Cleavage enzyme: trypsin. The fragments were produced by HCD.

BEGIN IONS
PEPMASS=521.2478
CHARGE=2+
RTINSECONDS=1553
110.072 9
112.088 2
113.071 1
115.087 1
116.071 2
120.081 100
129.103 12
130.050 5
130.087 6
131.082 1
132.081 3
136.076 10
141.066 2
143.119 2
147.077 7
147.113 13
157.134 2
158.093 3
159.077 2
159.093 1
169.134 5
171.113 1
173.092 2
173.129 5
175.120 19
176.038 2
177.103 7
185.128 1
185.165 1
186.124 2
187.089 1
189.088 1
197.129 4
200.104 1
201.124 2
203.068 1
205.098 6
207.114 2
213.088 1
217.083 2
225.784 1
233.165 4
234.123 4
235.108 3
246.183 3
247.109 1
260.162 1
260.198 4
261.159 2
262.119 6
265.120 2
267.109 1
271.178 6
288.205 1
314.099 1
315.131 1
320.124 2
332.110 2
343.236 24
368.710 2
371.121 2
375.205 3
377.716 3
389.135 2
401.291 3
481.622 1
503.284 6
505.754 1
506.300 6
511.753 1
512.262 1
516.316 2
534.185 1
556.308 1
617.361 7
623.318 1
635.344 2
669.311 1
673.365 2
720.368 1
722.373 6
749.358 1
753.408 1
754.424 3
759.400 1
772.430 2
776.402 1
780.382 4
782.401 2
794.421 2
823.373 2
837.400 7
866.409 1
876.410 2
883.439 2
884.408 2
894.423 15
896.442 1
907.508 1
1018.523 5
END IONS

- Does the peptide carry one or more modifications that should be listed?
  No modifications to list.

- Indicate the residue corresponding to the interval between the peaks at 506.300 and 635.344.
  The gap is 129.044, which matches glutamate (E), residue mass 129.043.

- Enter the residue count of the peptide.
  The peptide is 9 residues long.

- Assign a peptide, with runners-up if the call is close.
  FGDSEYPVK, near certain

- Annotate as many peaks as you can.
  Imm-F = 120.081; y3 = 343.236; y8 = 894.423; y1 = 147.113; y1-H2O = 129.103; Imm-Y = 136.076; y7 = 837.400; a2 = 177.103; b2 = 205.098; y4 = 506.300; y1-NH3 = 130.087; y6 = 722.373; int PV-CO = 169.134; int PV = 197.129; y2 = 246.183; y8-H2O = 876.410; b3 = 320.124; int DSE = 332.110; y5 = 635.344; int SE = 217.083; int SE-CO = 189.088; int DSE-H2O = 314.099; b2-H2O = 187.089; int DS = 203.068

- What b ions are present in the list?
  b2 and b3.